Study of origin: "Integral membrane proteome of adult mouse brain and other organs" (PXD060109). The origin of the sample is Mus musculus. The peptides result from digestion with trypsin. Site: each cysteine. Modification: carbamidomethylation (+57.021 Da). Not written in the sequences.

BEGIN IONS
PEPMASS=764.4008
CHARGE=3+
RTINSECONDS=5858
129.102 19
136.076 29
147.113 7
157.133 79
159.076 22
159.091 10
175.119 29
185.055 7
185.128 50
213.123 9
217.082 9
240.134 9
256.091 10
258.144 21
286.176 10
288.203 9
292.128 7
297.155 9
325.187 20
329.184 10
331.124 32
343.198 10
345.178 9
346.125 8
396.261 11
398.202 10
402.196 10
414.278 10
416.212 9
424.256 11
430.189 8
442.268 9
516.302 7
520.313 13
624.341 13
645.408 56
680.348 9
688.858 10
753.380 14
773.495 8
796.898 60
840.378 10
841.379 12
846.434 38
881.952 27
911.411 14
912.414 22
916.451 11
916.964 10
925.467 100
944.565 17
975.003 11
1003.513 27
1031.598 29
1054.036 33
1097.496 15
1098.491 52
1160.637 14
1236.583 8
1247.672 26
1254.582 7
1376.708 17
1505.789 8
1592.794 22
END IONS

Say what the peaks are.
175.12 (y1), 288.20 (y2), 645.41 (y5), 773.50 (y6), 944.57 (y8), 1031.60 (y9), 516.30 (y9++), 1160.64 (y10), 1247.67 (y11), 624.34 (y11++), 1376.71 (y12), 688.86 (y12++), 753.38 (y13++), 1592.79 (y14), 796.90 (y14++), 846.43 (y15++), 881.95 (y16++), 925.47 (y17++), 975.00 (y18++), 1003.51 (y19++), 1054.04 (y20++), 185.13 (b2), 286.18 (b3), 343.20 (b4), 442.27 (b5), 680.35 (y12-NH3++), 325.19 (b4-H2O), 424.26 (b5-H2O), 157.13 (a2), 159.08 (internal TG), 217.08 (internal SE), 240.13 (internal TGV-H2O), 258.14 (internal TGV), 345.18 (internal TGVS), 346.13 (internal SEE)

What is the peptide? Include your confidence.
ALTGVSAVSEESESGNKPFLLR
Reliability: 99%
Could also be: -